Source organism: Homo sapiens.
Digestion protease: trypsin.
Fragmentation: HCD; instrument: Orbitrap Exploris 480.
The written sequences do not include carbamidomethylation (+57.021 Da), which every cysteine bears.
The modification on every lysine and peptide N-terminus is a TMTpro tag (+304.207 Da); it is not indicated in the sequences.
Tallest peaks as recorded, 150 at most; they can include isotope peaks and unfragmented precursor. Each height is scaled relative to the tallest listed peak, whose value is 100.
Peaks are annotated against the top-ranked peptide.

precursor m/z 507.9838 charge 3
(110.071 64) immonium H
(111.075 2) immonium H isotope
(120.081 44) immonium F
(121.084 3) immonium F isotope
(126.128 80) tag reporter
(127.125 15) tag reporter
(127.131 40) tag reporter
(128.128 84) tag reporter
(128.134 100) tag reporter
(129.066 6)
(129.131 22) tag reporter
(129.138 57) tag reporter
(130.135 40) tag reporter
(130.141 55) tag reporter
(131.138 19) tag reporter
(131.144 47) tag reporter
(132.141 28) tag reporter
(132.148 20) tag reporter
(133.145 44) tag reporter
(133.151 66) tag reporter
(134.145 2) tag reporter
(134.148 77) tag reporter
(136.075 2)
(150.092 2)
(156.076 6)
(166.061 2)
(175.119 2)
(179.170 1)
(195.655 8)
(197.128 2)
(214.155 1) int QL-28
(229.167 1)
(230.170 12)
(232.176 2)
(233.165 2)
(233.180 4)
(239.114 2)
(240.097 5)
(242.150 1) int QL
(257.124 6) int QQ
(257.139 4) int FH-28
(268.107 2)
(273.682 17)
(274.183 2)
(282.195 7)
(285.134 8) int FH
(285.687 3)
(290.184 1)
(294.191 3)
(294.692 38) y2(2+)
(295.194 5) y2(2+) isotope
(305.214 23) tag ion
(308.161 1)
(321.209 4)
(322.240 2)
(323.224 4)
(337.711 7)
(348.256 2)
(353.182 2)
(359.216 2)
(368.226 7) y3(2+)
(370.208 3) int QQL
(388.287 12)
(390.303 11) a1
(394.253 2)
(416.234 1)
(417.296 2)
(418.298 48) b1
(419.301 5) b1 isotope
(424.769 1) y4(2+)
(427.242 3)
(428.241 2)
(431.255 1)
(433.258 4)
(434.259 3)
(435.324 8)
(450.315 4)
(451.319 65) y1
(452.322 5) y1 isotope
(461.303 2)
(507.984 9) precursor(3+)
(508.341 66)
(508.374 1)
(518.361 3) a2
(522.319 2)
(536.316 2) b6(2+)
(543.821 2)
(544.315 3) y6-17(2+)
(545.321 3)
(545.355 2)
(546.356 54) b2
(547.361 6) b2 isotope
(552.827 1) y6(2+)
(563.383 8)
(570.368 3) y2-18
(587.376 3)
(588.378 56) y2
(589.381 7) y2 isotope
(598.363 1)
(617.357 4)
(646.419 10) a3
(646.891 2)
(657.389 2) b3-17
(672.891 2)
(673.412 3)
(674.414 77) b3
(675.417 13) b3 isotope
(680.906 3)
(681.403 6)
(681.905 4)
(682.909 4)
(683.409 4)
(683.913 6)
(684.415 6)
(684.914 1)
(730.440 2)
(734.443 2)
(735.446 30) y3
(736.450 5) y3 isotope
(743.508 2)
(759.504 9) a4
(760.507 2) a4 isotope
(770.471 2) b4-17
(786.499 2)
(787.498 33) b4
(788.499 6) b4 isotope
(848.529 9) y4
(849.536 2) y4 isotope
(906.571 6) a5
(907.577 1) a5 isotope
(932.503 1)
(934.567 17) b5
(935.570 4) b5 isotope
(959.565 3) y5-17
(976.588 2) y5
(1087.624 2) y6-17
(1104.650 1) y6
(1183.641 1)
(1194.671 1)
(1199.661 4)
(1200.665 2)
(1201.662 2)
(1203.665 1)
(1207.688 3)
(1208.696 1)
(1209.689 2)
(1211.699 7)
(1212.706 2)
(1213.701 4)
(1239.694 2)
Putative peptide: IQQLFHK
P(correct): 99%
Mods: only the fixed ones
Calculated mass: 1520.9324 Da
Error: -1.9 ppm
Explained intensity: 82%
Bonds covered: 6 of 6
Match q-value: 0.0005
Taxon: Homo sapiens
Precursor neutral mass: 1520.930 Da
Order not fixed by the main ion series: none